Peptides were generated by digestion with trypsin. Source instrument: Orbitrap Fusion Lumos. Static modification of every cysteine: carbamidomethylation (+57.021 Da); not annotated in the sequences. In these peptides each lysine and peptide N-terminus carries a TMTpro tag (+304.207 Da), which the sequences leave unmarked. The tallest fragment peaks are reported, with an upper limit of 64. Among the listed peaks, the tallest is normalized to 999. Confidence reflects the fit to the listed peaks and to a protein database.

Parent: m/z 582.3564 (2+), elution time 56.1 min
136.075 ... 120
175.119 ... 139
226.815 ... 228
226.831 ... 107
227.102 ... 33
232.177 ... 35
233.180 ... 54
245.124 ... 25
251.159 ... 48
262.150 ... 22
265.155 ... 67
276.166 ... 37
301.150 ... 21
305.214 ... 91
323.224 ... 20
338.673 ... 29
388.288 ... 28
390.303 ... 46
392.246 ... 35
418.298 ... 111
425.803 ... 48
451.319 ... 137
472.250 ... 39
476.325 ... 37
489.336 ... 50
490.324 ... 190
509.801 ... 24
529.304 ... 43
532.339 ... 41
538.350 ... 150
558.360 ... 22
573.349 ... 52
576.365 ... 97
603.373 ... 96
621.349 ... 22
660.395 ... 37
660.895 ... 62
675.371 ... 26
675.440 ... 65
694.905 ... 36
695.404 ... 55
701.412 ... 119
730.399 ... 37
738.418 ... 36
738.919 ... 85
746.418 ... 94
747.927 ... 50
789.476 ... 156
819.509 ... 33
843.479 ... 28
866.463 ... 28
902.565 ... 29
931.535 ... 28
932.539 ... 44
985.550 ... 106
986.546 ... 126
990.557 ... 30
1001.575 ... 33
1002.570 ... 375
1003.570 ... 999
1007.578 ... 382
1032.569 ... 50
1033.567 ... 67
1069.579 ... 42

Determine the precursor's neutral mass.
The expression (m/z − 1.00728) × 2 evaluates to 1162.698 Da.

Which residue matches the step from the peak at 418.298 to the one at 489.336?
With a residue mass of 71.037, alanine (A) matches the gap of 71.038.

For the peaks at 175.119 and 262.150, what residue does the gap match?
With a residue mass of 87.032, serine (S) matches the gap of 87.031.

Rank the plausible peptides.
LASVNLSR (99%)

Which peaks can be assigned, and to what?
y1 (175.12); y2-17 (245.12); y2 (262.15); whole tag (305.21); a1 (390.30); b1 (418.30); y4-17 (472.25); b2 (489.34); b3-18 (558.36); parent-18^2+ (573.35); b3 (576.37); y6 (675.37); b4 (675.44); y7 (746.42); b5 (789.48); b6 (902.57)

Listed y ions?
y1, y2, y6 and y7.

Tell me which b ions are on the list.
b1, b2, b3, b4, b5 and b6.

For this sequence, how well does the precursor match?
Calculation gives m/z 582.3570, hence an error of -1.0 ppm.